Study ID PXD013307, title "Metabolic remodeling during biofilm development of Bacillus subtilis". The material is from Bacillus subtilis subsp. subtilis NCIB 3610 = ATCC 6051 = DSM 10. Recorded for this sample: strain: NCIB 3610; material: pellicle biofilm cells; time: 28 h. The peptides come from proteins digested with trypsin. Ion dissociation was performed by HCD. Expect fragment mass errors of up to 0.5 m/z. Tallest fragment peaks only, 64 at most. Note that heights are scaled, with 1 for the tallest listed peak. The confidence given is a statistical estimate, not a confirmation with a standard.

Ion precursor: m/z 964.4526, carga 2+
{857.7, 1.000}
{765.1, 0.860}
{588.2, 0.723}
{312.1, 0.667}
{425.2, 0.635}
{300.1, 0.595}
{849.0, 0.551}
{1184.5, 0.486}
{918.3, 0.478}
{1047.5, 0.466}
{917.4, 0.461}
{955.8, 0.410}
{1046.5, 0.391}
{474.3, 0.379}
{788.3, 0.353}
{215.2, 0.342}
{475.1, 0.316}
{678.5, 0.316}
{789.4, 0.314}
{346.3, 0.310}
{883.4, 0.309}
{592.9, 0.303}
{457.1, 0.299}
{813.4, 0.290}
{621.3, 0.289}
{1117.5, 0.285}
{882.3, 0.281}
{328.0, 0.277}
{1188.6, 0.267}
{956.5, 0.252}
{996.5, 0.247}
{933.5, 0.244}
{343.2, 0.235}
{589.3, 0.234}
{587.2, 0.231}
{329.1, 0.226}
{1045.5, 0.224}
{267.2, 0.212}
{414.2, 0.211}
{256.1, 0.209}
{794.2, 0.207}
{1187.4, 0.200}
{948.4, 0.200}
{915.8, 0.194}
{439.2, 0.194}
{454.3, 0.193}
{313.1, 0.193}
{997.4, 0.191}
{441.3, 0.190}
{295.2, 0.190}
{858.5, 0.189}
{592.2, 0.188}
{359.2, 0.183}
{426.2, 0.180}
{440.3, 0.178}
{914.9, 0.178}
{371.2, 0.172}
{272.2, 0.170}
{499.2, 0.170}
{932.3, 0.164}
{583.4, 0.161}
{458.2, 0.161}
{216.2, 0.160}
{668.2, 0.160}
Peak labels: 312.1 -> y2, 425.2 -> y3, 588.2 -> y4, 788.3 -> y6, 917.4 -> y7, 1046.5 -> y8, 592.2 -> y9++, 678.5 -> y11++, 458.2 -> b4, 882.3 -> b8, 426.2 -> y3 isotope, 589.3 -> y4 isotope
Peptide: TLWGDDGHEESIYLHR 99%
Monoisotopic mass: 1926.8860 Da | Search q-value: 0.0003 | Protein match: Uncharacterized N-acetyltransferase YesJ (yesJ, O31513) | Protein positions: 93-108